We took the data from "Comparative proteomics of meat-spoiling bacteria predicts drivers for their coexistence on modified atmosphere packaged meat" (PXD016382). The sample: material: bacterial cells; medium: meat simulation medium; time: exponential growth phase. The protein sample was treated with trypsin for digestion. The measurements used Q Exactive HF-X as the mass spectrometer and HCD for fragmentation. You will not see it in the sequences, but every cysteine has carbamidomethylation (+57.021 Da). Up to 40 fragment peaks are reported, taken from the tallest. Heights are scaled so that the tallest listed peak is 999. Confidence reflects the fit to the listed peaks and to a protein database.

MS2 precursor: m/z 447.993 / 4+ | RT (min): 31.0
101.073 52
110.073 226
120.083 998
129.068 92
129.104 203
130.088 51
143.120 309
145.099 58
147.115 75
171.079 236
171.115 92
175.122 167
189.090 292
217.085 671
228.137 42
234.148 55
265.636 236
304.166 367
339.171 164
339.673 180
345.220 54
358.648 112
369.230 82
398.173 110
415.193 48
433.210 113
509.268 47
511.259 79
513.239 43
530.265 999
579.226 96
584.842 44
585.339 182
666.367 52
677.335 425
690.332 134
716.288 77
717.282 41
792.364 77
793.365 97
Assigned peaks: 175.12 = y1+; 509.27 = y9++; 690.33 = y6+
Likeliest peptide: SGKLDATVAQKPTEMGR - low, 60%